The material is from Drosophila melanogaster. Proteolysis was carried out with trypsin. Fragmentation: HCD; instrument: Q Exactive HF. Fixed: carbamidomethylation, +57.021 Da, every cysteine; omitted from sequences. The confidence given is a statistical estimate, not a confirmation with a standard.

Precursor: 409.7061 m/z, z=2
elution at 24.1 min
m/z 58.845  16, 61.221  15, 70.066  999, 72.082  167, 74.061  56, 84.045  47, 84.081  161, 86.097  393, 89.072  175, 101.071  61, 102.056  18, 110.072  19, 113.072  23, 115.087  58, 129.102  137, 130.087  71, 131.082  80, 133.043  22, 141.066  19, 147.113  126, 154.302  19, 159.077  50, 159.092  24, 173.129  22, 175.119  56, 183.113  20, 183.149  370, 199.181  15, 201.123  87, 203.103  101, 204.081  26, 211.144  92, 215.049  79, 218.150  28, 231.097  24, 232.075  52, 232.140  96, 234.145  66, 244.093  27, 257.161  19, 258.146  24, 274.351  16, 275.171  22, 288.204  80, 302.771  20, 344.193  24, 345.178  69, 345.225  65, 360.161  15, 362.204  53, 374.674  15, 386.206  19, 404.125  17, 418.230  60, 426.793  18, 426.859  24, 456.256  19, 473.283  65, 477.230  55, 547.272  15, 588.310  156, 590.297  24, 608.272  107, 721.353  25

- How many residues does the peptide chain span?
  It contains 7 residues.

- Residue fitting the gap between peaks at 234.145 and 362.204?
  Gap 128.059: glutamine (Q), residue mass 128.059.

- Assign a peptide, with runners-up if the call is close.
  PLMDQSK
Est. probability: 99%

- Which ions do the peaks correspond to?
  immonium P 70.07
immonium Q-NH3 84.05
immonium K-NH3 84.08
immonium L/I 86.10
immonium Q 101.07
y1-H2O+ 129.10
y1-NH3+ 130.09
y1+ 147.11
a2+ 183.15
b2+ 211.14
y2+ 234.15
internal DQ 244.09
y3-H2O+ 344.19
y3-NH3+ 345.18
internal LMD 360.16
y3+ 362.20
y4+ 477.23
y5+ 608.27
y6+ 721.35